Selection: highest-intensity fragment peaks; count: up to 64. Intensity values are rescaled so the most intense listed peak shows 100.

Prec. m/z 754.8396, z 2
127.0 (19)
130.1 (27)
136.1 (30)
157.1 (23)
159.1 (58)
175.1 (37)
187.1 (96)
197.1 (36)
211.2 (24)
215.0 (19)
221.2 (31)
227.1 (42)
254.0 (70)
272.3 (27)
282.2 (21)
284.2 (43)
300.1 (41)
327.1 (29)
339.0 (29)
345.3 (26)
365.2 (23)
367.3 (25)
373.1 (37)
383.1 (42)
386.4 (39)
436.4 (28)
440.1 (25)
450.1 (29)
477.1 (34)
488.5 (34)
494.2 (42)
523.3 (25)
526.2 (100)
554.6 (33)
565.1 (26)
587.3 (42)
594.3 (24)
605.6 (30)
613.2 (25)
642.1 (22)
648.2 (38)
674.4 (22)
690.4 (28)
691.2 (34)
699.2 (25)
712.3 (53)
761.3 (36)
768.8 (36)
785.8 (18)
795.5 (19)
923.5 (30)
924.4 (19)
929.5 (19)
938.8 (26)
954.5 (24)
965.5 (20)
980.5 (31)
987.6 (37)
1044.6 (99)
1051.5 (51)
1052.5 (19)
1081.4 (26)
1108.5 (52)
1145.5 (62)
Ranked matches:
#1 EGITGPELM[Oxidation]DQM[Oxidation]R (very high)
Modified residues: oxidation on M9 and oxidation on M12
Elemental formula: C60H101N17O24S2
Theoretical neutral mass: 1507.6647 Da
Intensity explained: 30%
Cleavages seen: 8 of 12
Protein match: Thioredoxin reductase (trxB, I7FW12)
Protein positions: 59-71
Protein's organism: Mycolicibacterium smegmatis
Measured neutral mass: 1507.665 Da
Order not fixed by the main ion series: E7-L8, M9-M12
Peak annotations: [(175.1, "y1"), (712.3, "y5"), (954.5, "y7"), (1051.5, "y8"), (526.2, "y8++"), (1108.5, "y9"), (605.6, "y10++"), (690.4, "y12++"), (187.1, "b2"), (300.1, "b3"), (157.1, "y1-H2O"), (282.2, "b3-H2O"), (159.1, "a2"), (272.3, "a3"), (1052.5, "y8 13C")]

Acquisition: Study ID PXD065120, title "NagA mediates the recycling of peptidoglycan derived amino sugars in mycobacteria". The sample analysed here came from Mycolicibacterium smegmatis. Sample details: material: whole cells; medium: Middlebrook 7H9; time: mid-exponential phase (OD600 0.8); genotype: nagA deletion mutant. The protease here was trypsin. Data were collected on Orbitrap Fusion. MS2 resolution: low (0.5 m/z tolerance).